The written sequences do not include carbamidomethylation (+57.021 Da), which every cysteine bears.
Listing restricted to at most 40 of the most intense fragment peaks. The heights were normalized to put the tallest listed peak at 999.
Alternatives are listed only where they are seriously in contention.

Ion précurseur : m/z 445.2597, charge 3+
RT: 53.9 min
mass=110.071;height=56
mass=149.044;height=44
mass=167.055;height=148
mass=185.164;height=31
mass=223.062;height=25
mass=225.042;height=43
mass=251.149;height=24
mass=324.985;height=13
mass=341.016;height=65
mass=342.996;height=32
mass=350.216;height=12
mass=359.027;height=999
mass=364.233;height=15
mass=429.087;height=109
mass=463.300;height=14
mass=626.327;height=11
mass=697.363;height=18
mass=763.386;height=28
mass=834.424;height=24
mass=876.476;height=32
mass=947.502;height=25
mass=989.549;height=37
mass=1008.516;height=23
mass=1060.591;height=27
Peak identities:
110.071	imm. H
185.164	a2
463.300	b4
1008.516	y9
Match: VLLHVLFEHAVG - 0.60

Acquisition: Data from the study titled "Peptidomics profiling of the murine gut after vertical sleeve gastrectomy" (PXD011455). Species sampled: Mus musculus. Undigested sample; no protease applied. What were the spectra measured on? Q Exactive.